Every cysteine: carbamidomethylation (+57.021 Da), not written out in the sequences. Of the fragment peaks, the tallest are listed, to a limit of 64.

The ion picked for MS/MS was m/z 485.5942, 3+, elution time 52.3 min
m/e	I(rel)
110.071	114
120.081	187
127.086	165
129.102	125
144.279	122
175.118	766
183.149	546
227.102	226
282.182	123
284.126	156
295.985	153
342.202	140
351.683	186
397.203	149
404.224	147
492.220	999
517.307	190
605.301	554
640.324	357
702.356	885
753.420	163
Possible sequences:
1. DKLGPEIPLAMDR (confidence 90%)
Mods: none; Elemental formula: C63H107N17O20S; Error: +0.6 ppm; Matched intensity: 68%; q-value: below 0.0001; Source protein: Alkaline phosphatase, placental type (ALPP, P05187); Species: Homo sapiens
Fragment ions: y1 = 175.118, b2-NH3 = 227.102, int PLA = 282.182, y6²⁺ = 351.683, b4-NH3 = 397.203, y4 = 492.220, y5 = 605.301, b6 = 640.324, y6 = 702.356, b7 = 753.420

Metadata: In terms of species, the sample is from Homo sapiens. Experimental condition: strain: HepG2; material: cells; genotype: FLAG-tagged Fam20C overexpression; extract: anti-FLAG immunoprecipitation, in-gel digest. Digestion was done with trypsin. MS2 spectra: HCD, acquired on Q Exactive.